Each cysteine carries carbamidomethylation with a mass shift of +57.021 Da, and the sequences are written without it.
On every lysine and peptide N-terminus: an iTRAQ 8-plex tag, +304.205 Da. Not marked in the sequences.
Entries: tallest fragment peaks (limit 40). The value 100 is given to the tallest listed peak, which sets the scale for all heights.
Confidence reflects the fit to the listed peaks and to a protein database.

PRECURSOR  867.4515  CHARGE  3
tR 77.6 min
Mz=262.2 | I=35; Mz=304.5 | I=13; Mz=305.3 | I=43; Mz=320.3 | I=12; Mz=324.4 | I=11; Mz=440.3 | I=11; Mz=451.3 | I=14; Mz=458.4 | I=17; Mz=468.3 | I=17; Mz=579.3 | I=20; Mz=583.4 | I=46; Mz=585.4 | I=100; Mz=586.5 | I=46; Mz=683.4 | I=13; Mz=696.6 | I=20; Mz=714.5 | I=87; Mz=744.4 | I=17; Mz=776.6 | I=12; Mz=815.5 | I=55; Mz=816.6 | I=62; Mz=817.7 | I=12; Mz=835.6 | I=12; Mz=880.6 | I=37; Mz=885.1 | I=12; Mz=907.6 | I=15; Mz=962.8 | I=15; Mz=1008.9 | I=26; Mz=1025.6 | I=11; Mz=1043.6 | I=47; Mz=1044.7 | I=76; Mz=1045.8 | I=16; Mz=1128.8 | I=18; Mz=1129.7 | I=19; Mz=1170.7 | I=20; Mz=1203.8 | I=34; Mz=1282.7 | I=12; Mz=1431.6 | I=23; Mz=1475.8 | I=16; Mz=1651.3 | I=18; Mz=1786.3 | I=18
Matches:
1. YDPSLTFSENVDLTEPIISR (probable)
Elemental formula: C109[13C]7H182N27[15N]O39
Share of listed intensity explained: 48%
Bond coverage: 9 of 19
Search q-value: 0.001
From protein: DNA replication licensing factor MCM2 (Mcm2, D3ZP96)
Residues: 638-657
Observed mass: 2599.333 Da
Assignments:
- 262.2: y(2)
- 585.4: y(5)
- 714.5: y(6)
- 815.5: y(7)
- 1043.6: y(9)
- 468.3: b(1)
- 583.4: b(2)
- 880.6: b(5)
- 1128.8: b(7)
- 696.6: y(6)-H2O
- 1025.6: y(9)-H2O
- 440.3: a(1)
- 586.5: y(5) isotope

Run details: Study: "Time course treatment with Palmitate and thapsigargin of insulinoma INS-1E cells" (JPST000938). The origin of the sample is Rattus rattus. Sample conditions: material: INS-1E insulinoma cells; strain: INS-1E. Proteolytic enzyme: trypsin. The mass spectrometer used was LTQ Orbitrap Velos, with CID as the fragmentation method. The fragment scans are low resolution (about ±0.5 m/z).